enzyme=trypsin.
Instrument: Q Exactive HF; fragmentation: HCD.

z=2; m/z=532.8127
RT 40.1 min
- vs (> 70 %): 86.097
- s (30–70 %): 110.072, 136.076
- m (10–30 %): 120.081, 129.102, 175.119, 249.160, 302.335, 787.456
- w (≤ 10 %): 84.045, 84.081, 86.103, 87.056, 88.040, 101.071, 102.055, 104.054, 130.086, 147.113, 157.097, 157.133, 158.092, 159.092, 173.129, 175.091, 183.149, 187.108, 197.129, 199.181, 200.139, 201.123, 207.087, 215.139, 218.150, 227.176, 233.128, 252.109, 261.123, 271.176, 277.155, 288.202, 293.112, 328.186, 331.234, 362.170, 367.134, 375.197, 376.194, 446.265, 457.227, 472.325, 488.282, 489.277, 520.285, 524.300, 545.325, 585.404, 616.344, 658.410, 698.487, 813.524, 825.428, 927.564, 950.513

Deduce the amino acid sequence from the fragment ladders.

A neutral mass of 1063.611 Da follows from the precursor at m/z 532.8127 with charge 2+.

The y ladder begins at 19.018 (water plus a proton) and is read from the C-terminus:
y1 175.119: +156.101 = R
y2 288.202: +113.083 = L/I
y4 472.325: +184.123 = a gap, perhaps A + L/I
y5 585.404: +113.079 = L/I
y6 698.487: +113.083 = L/I
y7 813.524: +115.037 = D
y8 927.564: +114.040 = N
What is left from the last y ion to MH+: 137.05 = H

Stepping through the b ions from the N-terminus, beginning from a proton (1.007):
b2 252.109: +251.102 = a gap, perhaps H + N
b3 367.134: +115.025 = D

Result: HNDLL<184.123>LR, incomplete where a mass is shown. I and L are not distinguished.

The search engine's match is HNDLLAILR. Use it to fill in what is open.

Gap 184.123 -> AI (184.121)
Peptide mass: 1063.614 Da (calculated).

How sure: almost certain
Peak annotations:
y(1) 175.119
y(2) 288.202
y(4) 472.325
y(5) 585.404
y(6) 698.487
y(7) 813.524
y(8) 927.564
b(2) 252.109
b(3) 367.134
y(1)-NH3 158.092
y(2)-NH3 271.176
parent-NH3²⁺ 524.300
immonium L/I 86.097
immonium N 87.056
immonium D 88.040
immonium H 110.072
Looks chimeric with: IYELVDLAK, charge 2, m/z 532.31; its peaks: y(1) 147.113, y(2) 218.150, b(2) 277.155, y(3) 331.234, y(5) 545.325, y(6) 658.410, y(7) 787.456, y(8) 950.513